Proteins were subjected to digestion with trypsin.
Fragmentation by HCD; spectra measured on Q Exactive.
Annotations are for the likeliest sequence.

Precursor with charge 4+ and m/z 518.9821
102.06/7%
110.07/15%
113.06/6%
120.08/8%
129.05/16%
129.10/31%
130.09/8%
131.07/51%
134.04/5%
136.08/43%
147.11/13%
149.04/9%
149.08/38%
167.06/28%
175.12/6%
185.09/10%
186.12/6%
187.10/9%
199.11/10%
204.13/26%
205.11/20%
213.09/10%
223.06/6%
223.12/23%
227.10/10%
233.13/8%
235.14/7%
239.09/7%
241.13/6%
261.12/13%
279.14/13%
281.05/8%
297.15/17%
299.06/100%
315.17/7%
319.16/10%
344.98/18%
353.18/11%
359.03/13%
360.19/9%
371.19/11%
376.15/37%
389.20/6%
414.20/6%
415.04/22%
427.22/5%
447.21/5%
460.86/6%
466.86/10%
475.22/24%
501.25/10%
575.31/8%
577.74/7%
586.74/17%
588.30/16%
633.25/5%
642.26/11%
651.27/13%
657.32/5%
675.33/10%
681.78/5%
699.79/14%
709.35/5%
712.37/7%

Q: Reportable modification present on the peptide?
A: No, nothing to report.

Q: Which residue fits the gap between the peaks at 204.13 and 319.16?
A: Here the gap is 115.03, a match for aspartate (D) with its residue mass of 115.03.

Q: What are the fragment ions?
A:
- y1 +K, 147.11
- y2 +G, 204.13
- y3 +D, 319.16
- y5 +QK, 575.31
- y6 +H, 712.37
- y7++ +D, 414.20
- y10++ +DDD, 586.74
- y11++ +E, 651.27
- y12++ +P, 699.79
- y12+++, 466.86
- b2 +DP, 213.09
- b3 +Y, 376.15
- b4 +V, 475.22
- b5 +L, 588.30
- b6 +S, 675.33
- y1-H2O, 129.10
- y1-NH3, 130.09
- y2-H2O, 186.12
- y10-H2O++, 577.74
- y11-H2O++, 642.26
- b6-H2O, 657.32
- a2, 185.09
- int. PYV, 360.19
- int. LSPE, 427.22
- immonium E, 102.06
- immonium H, 110.07
- immonium Y, 136.08

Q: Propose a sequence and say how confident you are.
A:
  DPYVLSPEDDDDHQKDGK, very strong

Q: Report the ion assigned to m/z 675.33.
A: m/z 675.33 is identified as b6, representing the first 6 residues (DPYVLS), charge 1+.

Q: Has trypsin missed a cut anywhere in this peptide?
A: 1, after K15.

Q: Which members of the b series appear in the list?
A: b2, b3, b4, b5 and b6.

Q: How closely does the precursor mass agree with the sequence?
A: The error is +1.1 ppm relative to the theoretical m/z of 518.9815.